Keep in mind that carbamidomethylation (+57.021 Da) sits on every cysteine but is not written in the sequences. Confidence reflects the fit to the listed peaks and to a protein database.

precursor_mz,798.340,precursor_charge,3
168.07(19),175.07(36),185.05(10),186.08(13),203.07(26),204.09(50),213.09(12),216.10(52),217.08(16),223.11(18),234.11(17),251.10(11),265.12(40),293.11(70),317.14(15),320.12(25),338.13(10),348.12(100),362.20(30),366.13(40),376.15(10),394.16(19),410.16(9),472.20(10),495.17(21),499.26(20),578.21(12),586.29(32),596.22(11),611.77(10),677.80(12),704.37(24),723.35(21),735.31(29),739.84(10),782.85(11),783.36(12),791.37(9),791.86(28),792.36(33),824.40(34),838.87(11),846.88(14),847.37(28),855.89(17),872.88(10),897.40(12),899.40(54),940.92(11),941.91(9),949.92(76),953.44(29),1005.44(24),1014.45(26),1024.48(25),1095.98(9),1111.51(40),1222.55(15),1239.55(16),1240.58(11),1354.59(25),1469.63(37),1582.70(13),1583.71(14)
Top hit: DSYETSQLDDQSAETHSHKQS
Confidence: 99%
Next best: -
Chemical formula: C96H145N29O43
Monoisotopic mass: 2392.0051 Da
Matched intensity: 85%
Cleavages seen: 18 of 20
Organism: Homo sapiens
Annotated peaks: {"175.07": "a2", "185.05": "b2-H2O", "203.07": "b2", "216.10": "y2-H2O", "217.08": "y2-NH3", "223.11": "internal-SY-CO", "234.11": "y2", "251.10": "internal-SY", "265.12": "internal-YE-CO", "293.11": "internal-YE", "317.14": "internal-TSQ", "338.13": "a3", "348.12": "b3-H2O", "362.20": "y3", "366.13": "b3", "376.15": "internal-YET-H2O", "394.16": "internal-YET", "472.20": "internal-QLDD", "495.17": "b4", "499.26": "y4", "578.21": "b5-H2O", "586.29": "y5", "596.22": "b5", "611.77": "y11-NH3^2", "677.80": "y12^2", "723.35": "y6", "735.31": "y13^2", "782.85": "y14-H2O^2", "783.36": "y14-H2O^2 isotope", "791.86": "y14^2", "792.36": "y14^2 isotope", "824.40": "y7", "846.88": "y15-H2O^2", "847.37": "y15-NH3^2", "855.89": "y15^2", "899.40": "y16^2", "940.92": "y17-H2O^2", "949.92": "y17^2", "953.44": "y8", "1005.44": "y18-H2O^2", "1014.45": "y18^2", "1024.48": "y9", "1095.98": "y19^2", "1111.51": "y10", "1222.55": "y11-NH3", "1239.55": "y11", "1354.59": "y12", "1469.63": "y13", "1582.70": "y14", "1583.71": "y14 isotope"}

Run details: Sample origin: Homo sapiens. Sample conditions: material: breast milk. Fragmentation was done with HCD.